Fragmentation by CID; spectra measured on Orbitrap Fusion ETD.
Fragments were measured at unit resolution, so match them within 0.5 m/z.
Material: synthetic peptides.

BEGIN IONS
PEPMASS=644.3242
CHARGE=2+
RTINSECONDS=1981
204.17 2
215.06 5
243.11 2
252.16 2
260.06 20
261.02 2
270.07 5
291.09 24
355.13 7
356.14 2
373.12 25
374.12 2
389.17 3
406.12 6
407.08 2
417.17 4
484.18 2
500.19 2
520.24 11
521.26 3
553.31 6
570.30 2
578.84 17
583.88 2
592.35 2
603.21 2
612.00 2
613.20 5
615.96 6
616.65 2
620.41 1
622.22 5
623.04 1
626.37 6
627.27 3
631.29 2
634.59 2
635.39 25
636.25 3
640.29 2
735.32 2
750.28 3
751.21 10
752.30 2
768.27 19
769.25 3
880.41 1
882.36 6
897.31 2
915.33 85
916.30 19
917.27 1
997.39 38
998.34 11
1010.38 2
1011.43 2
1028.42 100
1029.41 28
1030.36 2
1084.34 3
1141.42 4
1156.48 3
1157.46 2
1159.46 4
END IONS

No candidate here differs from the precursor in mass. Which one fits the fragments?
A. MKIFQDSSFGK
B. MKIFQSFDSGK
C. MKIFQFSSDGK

Answer B: MKIFQSFDSGK. Match counts for b and y ions: 12 for A, 18 for B and 14 for C.

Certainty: 99%
Marked peaks:
  260.06 b2
  291.09 y3
  355.13 b3-H2O
  373.12 b3
  374.12 b3 iso1
  389.17 y4-NH3
  406.12 y4
  407.08 y4 iso1
  520.24 b4
  521.26 b4 iso1
  553.31 y5
  578.84 y10++
  622.22 y6-H2O
  623.04 y6-H2O iso1
  635.39 precursor-H2O++
  735.32 b6
  750.28 y7-H2O
  751.21 y7-NH3
  752.30 y7-NH3 iso1
  768.27 y7
  769.25 y7 iso1
  882.36 b7
  897.31 y8-H2O
  915.33 y8
  916.30 y8 iso1
  997.39 b8
  998.34 b8 iso1
  1028.42 y9
  1029.41 y9 iso1
  1084.34 b9
  1141.42 b10
  1156.48 y10
  1157.46 y10 iso1